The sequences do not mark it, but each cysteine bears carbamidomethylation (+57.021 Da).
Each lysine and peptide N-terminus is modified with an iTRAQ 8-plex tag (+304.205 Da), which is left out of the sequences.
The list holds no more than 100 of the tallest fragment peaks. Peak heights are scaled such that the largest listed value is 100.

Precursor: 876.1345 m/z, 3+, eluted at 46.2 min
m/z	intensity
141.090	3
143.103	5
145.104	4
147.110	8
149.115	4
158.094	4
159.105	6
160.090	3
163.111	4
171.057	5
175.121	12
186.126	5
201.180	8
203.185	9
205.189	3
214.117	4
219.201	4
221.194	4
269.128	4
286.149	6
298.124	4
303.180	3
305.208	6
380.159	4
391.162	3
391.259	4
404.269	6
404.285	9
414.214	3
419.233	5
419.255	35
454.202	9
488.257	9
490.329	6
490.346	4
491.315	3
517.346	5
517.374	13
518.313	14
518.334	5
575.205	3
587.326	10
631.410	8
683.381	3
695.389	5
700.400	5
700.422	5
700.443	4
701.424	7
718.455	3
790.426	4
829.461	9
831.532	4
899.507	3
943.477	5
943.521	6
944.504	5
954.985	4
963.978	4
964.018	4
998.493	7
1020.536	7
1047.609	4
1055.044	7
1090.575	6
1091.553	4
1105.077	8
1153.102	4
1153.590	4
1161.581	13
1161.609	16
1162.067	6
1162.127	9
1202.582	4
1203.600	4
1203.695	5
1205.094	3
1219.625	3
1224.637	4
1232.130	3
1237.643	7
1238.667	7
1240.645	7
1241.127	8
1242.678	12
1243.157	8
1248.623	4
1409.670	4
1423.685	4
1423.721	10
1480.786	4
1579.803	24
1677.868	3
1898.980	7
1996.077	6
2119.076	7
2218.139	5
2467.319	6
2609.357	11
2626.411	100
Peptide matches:
- NVLSLTDRGEFFNELVGQQR (99%)
Mods: only the fixed ones; Mass error: -0.0 ppm; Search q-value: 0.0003; Protein match: Integrin beta-1 (Itgb1, P09055); Protein positions: 221-240; Protein's organism: Mus musculus
Fragment annotation:
* 2626.411 = prec+
* 419.255 = b1+
* 1579.803 = y13+
* 175.121 = y1+
* 587.326 = y5+
* 829.461 = y7+
* 488.257 = y4+
* 631.410 = b3+
* 701.424 = b4-NH3+
* 1237.643 = y10+
* 998.493 = y17++
* 1055.044 = y18++
* 1020.536 = b15++
* 286.149 = y2-NH3+
* 490.329 = a2+
* 1090.575 = y9+
* 700.400 = y6+
* 943.477 = y8+
* 695.389 = b10++
* 700.422 = b4-H2O+
* 1203.695 = b8+
* 391.259 = a1+
* 1047.609 = b7+
* 1423.685 = y12+
* 963.978 = b14++
* 158.094 = y1-NH3+
* 831.532 = b5+
* 954.985 = y16++
* 1153.590 = b18-H2O++
* 683.381 = y6-NH3+
* 414.214 = y3-NH3+
* 1219.625 = y10-H2O+
* 391.162 = int. FNE
* 303.180 = y2+

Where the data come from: Derived from Mus musculus. Recorded for this sample: material: cultured fibroblast cells; time: 24 h treatment; medium: DMEM with 10% fetal bovine serum; mixed in run: normal NIH-3T3 and Ras-transformed NIH-3T3 cells treated with vehicle (DMSO), geldanamycin, PU-H71 or pochoxime A. The protease here was trypsin. Tandem mass spectra were obtained on TripleTOF 5600.